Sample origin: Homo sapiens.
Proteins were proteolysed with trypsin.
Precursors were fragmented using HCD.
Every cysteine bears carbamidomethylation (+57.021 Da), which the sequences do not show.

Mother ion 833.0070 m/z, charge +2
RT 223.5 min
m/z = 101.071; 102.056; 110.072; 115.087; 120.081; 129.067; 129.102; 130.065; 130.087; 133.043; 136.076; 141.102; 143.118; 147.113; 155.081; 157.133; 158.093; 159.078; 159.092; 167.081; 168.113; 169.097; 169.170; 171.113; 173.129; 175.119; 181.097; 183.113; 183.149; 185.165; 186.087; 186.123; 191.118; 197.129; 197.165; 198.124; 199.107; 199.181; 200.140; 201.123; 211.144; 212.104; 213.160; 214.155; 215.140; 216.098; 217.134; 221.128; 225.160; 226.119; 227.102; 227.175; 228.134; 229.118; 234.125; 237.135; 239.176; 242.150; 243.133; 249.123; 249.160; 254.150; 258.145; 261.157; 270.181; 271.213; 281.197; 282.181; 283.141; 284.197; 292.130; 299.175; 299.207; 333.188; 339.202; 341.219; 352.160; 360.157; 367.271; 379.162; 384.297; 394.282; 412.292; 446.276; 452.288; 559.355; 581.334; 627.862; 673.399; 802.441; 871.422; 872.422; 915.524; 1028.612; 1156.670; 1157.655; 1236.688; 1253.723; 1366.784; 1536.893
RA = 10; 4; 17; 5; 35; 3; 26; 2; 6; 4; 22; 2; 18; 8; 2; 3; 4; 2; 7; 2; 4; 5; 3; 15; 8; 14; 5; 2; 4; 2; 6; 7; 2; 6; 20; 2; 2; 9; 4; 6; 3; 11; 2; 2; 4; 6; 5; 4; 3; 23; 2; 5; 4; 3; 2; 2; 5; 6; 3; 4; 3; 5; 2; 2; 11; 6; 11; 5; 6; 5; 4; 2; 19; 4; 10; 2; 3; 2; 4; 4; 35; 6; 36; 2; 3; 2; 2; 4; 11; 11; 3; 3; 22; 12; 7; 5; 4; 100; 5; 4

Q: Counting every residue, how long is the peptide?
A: 15 residues.

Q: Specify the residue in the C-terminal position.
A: Arginine, i.e. R.

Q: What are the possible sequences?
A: KGLLPQILENLLSAR, probability 99%

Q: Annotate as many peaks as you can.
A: imm Q at 101.071 | imm E at 102.056 | y1-17 at 158.093 | b2-18 at 168.113 | b2-17 at 169.097 | y1 at 175.119 | b2 at 186.123 | a3 at 271.213 | b3-18 at 281.197 | b3-17 at 282.181 | int(GLL) at 284.197 | b3 at 299.207 | y3 at 333.188 | int(LPQ) at 339.202 | int(NLL) at 341.219 | a4 at 384.297 | b4-18 at 394.282 | b4 at 412.292 | y4 at 446.276 | int(LLPQ) at 452.288 | y5 at 559.355 | y6 at 673.399 | y7 at 802.441 | y8 at 915.524 | y9 at 1028.612 | y10 at 1156.670 | y11-17 at 1236.688 | y11 at 1253.723 | y14 at 1536.893

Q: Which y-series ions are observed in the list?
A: y1, y3, y4, y5, y6, y7, y8, y9, y10, y11 and y14.

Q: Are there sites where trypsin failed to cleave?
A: n = 1; after K1.

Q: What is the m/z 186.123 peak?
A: It is b2 at m/z 186.123: the first 2 residues (KG), charge 1+.

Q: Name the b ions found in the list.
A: b2, b3 and b4.